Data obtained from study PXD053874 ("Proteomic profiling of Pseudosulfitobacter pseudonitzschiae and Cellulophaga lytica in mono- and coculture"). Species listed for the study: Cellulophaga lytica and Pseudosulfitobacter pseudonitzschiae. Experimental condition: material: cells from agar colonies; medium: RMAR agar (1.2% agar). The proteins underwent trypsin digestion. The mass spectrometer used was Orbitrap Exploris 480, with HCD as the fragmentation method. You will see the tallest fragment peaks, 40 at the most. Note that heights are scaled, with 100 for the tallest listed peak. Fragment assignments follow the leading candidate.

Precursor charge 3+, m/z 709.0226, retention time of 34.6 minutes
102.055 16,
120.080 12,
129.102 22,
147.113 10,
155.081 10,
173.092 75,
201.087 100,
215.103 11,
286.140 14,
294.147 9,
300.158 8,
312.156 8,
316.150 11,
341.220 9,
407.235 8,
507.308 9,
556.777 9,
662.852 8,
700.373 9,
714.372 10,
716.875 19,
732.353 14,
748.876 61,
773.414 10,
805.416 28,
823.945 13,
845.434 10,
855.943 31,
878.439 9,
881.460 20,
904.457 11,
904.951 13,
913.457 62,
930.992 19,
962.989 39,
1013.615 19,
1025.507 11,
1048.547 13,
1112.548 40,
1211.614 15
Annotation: 147.113 [y1 +K], 294.147 [y2 +M[Oxidation]], 407.235 [y3 +L], 878.439 [y7], 1025.507 [y8 +F], 1112.548 [y9 +S], 556.777 [y9^2+], 1211.614 [y10 +V], 662.852 [y11^2+ +L], 748.876 [y13^2+ +GD], 805.416 [y14^2+ +L], 855.943 [y15^2+ +T], 913.457 [y16^2+ +D], 962.989 [y17^2+ +V], 201.087 [b2 +AE], 300.158 [b3 +V], 129.102 [y1-H2O], 1048.547 [y9-CH4SO], 716.875 [y13-CH4SO^2+], 773.414 [y14-CH4SO^2+], 823.945 [y15-CH4SO^2+], 881.460 [y16-CH4SO^2+], 904.457 [y16-H2O^2+], 904.951 [y16-NH3^2+], 930.992 [y17-CH4SO^2+], 173.092 [a2], 215.103 [int VD], 286.140 [int LGD], 316.150 [int VDT], 102.055 [imm E], 120.080 [imm F]
Peptide call: AEVDTLGDLVSFNKNDLM[Oxidation]K - very high, 99%
Modified residues: oxidation on M18; Calculated mass: 2124.0409 Da; Precursor error: +2.4 ppm; Matched intensity: 88%; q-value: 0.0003; Source protein: DNA-directed RNA polymerase subunit alpha (rpoA, F0RF18); Location: 277-295; Protein's organism: Cellulophaga lytica; Observed mass: 2124.046 Da; Peptide ends: one end was not made by the enzyme; Order taken from the database: A1-E2, G7-D8, N13-D16